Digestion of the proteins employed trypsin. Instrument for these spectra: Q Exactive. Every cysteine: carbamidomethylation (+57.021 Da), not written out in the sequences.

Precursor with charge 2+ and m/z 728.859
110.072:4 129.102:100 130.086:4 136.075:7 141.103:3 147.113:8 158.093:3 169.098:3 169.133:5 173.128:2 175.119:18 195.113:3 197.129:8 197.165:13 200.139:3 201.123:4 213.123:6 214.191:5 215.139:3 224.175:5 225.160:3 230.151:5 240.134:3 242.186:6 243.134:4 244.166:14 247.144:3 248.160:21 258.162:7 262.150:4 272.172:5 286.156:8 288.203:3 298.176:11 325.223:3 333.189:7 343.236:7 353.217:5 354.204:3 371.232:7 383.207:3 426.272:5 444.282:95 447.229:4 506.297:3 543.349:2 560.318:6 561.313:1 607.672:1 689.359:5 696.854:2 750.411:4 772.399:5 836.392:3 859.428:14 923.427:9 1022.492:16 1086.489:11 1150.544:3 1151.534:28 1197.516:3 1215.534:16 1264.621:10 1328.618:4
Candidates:
  KIEYSM[Oxidation]Q[Deamidated]LNASR (confidence 99%)
Mods: oxidation on M6 and deamidation on Q7
Matched intensity: 37%
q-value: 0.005
Annotated peaks: 136.075 [immonium Y]; 158.093 [y1-NH3+]; 175.119 [y1+]; 214.191 [a2+]; 224.175 [b2-H2O+]; 225.160 [b2-NH3+]; 242.186 [b2+]; 262.150 [y2+]; 333.189 [y3+]; 343.236 [a3+]; 353.217 [b3-H2O+]; 354.204 [b3-NH3+]; 371.232 [b3+]; 447.229 [y4+]; 560.318 [y5+]; 689.359 [y6+]; 772.399 [y7-CH4SO+]; 836.392 [y7+]; 859.428 [y8-CH4SO+]; 923.427 [y8+]; 1022.492 [y9-CH4SO+]; 1086.489 [y9+]; 1151.534 [y10-CH4SO+]; 1197.516 [y10-H2O+]; 1215.534 [y10+]; 1264.621 [y11-CH4SO+]; 1328.618 [y11+]